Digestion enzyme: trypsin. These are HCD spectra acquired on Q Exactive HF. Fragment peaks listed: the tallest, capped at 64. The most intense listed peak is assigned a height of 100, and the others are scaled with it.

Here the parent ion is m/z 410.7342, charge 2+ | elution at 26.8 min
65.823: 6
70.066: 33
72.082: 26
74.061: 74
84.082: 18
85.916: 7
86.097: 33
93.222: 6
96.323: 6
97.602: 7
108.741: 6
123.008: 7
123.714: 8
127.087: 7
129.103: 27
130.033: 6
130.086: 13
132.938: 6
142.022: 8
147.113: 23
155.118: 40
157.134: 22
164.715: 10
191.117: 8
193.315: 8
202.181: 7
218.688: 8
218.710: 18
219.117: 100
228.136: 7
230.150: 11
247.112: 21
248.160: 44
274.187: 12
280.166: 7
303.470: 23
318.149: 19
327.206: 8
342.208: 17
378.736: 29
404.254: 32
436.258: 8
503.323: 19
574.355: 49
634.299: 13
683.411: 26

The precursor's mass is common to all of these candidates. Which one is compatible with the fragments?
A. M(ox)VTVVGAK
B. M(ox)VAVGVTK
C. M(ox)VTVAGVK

Answer: B, M(ox)VAVGVTK. Matched b and y ions by option: 3 for A, 7 for B and 3 for C.

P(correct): 0.99
What each peak is: 72.082: imm V; 74.061: imm T; 84.082: imm K-NH3; 129.103: y1-H2O; 130.086: y1-NH3; 147.113: y1; 219.117: a2; 228.136: internal AVG; 230.150: y2-H2O; 247.112: b2; 248.160: y2; 318.149: b3; 327.206: internal VAVG; 378.736: prec-CH4SO++; 404.254: y4; 503.323: y5; 574.355: y6